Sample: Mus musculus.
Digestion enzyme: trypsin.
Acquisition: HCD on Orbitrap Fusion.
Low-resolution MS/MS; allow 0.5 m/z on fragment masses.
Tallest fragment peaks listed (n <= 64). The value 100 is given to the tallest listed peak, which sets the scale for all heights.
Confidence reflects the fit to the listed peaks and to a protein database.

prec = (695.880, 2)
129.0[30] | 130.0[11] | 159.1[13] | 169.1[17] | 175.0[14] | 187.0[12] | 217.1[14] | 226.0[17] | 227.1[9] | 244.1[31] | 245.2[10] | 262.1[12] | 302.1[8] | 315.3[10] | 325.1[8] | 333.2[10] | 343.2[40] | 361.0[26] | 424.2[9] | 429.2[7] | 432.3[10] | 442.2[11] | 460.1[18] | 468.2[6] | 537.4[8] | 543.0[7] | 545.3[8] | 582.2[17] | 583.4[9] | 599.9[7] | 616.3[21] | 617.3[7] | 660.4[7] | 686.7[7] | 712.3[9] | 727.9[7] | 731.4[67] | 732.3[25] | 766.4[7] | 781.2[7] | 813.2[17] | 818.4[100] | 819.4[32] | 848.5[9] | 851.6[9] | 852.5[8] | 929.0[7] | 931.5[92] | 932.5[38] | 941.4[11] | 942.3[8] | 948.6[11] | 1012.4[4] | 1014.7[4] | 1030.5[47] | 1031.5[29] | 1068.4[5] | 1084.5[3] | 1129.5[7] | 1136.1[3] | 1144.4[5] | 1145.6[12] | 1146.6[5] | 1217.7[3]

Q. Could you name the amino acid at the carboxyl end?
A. Arginine, i.e. R.

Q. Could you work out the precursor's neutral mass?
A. Taking the proton mass 1.00728 off the m/z and then multiplying by 2 gives 1389.745 Da.

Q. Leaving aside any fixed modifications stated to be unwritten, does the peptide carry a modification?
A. No reportable modification.

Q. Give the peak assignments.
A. y8 (818.4), y9 (931.5), y7 (731.4), y10 (1030.5), b4-H2O (343.2), y9 M+1 (932.5), y8 M+1 (819.4), b3-H2O (244.1), y10 M+1 (1031.5), b4 (361.0), y7 M+1 (732.3), y6-H2O (616.3), b5 (460.1), b2 or y1 (175.0), b12 (1145.6), b3 (262.1), b5-H2O (442.2), a4 (333.2), a5 (432.3), a6 (545.3), y4-NH3 (429.2), y11 (1129.5), b7 (660.4), b12 M+1 (1146.6)

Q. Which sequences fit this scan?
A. SSSVVLSPSTSLAR
Certainty: high

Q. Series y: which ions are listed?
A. y7, y8, y9, y10 and y11.

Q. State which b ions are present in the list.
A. b3, b4, b5, b7 and b12.

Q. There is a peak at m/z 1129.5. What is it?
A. That peak, m/z 1129.5, is y11: the last 11 residues (VVLSPSTSLAR), charge 1+.

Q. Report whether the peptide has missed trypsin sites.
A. No.